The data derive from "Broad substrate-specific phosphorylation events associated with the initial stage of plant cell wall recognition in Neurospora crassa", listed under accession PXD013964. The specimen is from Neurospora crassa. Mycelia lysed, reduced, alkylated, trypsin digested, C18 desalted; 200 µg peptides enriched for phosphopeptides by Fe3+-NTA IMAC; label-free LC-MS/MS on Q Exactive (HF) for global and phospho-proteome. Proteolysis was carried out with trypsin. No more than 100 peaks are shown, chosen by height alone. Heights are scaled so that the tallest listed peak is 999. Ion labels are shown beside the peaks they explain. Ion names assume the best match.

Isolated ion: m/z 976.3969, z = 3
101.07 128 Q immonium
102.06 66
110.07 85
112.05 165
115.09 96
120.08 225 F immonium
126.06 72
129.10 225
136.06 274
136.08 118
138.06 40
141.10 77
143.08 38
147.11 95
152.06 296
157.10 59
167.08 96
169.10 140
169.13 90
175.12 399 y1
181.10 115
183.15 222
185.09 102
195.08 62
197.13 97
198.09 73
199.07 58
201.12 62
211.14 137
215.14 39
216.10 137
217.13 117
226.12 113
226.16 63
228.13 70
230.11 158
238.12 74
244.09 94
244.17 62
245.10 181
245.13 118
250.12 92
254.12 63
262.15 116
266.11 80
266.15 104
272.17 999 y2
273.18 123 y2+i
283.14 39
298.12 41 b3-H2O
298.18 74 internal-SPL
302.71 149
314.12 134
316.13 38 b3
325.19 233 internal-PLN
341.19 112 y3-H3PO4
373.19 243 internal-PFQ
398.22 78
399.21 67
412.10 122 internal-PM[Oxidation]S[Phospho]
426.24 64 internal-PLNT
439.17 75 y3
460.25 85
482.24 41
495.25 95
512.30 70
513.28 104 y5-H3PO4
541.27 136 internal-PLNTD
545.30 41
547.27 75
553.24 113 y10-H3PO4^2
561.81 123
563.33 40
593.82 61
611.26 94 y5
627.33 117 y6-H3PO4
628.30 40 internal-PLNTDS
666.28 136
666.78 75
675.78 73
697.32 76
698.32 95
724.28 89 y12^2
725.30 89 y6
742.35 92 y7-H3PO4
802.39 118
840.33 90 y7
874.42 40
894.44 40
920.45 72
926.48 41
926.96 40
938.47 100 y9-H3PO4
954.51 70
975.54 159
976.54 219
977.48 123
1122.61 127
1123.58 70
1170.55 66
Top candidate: MSPLNTDSSPFQSSPM[Oxidation]S[Phospho]PVDNATS[Phospho]PR with an M+1 precursor
Posterior probability: 85%
Mods: oxidation on M16, phosphorylation on S17 and phosphorylation on S24
Theoretical neutral mass: 2925.1599 Da
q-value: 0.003
Neutral mass: 2926.169 Da (M+1 peak)
Order not shown by the fragments: M1-P3, L4-S14, P15-V19, A22-T23